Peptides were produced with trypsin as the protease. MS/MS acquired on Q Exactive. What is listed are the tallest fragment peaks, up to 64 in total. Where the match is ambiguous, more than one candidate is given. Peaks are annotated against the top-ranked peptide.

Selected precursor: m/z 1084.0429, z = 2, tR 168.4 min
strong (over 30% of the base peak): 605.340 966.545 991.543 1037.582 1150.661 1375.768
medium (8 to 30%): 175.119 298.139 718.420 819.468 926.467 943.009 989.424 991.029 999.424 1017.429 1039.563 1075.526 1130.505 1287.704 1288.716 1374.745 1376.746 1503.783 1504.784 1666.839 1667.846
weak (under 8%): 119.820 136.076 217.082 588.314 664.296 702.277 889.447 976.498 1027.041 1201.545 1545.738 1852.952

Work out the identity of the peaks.
- 175.119: y1
- 605.340: y5
- 718.420: y6
- 819.468: y7
- 966.545: y8
- 1037.582: y9
- 1150.661: y10
- 1287.704: y11
- 1374.745: y12
- 1503.783: y13
- 1666.839: y14
- 926.467: y16^2+
- 217.082: b2
- 664.296: b6
- 1017.429: b9
- 1130.505: b10
- 1201.545: b11
- 588.314: y5-NH3
- 889.447: y15-NH3^2+
- 298.139: b3-H2O
- 999.424: b9-H2O
- 1545.738: b14-NH3
- 989.424: a9
- 1075.526: p-NH3^2+
- 136.076: Y immonium
- 1288.716: y11 isotope
- 1504.784: y13 isotope

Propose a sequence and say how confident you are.
DTVGQYESHIAFTLPGLYR
Posterior probability: 99%
Other contenders: none found

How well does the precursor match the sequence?
The deviation from the calculated m/z of 1084.0446 is -1.5 ppm.

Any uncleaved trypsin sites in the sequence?
None.

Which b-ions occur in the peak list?
b2, b6, b9, b10 and b11.